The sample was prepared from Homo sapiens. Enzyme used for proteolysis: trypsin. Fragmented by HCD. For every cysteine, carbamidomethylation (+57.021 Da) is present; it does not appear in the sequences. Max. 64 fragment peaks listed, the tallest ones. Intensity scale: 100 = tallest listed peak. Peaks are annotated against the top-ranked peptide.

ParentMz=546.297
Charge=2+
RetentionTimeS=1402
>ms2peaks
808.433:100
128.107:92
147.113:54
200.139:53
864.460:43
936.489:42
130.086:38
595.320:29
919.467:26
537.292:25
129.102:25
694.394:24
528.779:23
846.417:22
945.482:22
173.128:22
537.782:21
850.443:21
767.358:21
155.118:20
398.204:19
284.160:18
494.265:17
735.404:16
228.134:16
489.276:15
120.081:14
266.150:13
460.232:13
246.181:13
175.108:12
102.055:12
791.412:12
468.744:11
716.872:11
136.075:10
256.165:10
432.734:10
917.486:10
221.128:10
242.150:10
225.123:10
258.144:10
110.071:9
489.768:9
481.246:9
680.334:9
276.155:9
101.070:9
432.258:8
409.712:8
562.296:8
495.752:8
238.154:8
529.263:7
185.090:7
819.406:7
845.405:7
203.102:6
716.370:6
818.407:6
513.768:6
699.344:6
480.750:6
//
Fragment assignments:
mz,ion
147.113,y1
276.155,y2
432.258,y3
595.320,y4
694.394,y5
808.433,y6
936.489,y7
468.744,y7^2+
284.160,b2
398.204,b3
945.482,b7
129.102,y1-18
130.086,y1-17
258.144,y2-18
791.412,y6-17
919.467,y7-17
460.232,y7-17^2+
266.150,b2-18
128.107,a1
256.165,a2
917.486,a7
537.292,precursor-18^2+
537.782,precursor-17^2+
101.070,imm. Q
102.055,imm. E
136.075,imm. Y
Peptide: [Acetyl]-LQNVYREK, 99%
Elemental formula: C48H78N14O15; Matched intensity: 56%; Bond coverage: 7 of 7; Organism: Homo sapiens